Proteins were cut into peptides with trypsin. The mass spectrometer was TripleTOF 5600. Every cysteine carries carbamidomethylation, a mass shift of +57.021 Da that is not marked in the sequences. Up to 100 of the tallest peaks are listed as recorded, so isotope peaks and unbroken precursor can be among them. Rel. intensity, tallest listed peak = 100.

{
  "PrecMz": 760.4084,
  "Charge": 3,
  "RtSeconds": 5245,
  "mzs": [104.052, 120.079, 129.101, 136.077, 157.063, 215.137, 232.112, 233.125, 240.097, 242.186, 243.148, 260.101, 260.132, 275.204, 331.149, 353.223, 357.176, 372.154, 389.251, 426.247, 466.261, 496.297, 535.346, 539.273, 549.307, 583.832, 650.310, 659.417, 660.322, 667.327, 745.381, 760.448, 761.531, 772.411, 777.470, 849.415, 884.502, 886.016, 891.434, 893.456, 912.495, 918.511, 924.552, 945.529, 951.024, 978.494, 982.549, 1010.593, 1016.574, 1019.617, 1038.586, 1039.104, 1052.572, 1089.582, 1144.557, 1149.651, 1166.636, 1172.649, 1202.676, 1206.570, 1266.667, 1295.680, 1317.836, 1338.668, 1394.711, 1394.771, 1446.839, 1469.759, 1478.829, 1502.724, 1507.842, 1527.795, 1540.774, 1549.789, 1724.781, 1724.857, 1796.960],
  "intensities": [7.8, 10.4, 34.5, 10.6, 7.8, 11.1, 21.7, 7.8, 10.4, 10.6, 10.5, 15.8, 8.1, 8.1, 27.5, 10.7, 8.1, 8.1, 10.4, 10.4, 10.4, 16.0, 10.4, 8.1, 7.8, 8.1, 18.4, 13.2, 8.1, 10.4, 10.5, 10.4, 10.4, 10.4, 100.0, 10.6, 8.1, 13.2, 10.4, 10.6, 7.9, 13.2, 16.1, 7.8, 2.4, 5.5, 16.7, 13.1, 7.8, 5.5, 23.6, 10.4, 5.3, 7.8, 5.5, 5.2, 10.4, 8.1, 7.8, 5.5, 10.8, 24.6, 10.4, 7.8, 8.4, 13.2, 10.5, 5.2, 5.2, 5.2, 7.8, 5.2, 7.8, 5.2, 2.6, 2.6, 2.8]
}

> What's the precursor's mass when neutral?
That works out to 2278.203 Da: (m/z − 1.00728) × 3.

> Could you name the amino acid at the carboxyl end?
Arginine, i.e. R.

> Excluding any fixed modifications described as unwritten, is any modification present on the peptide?
None.

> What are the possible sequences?
CVALSQLLVEQNFPAIAIHR [90%]

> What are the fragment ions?
496.297 [y4]; 777.470 [y7]; 924.552 [y8]; 1038.586 [y9]; 1166.636 [y10]; 583.832 [y10++]; 1295.680 [y11]; 1394.771 [y12]; 1507.842 [y13]; 918.511 [y16++]; 331.149 [b3]; 772.411 [b7]; 1338.668 [b12-NH3]; 232.112 [a2]; 357.176 [VEQ internal]; 372.154 [EQN internal]; 120.079 [Imm-F]

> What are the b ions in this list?
b3 and b7.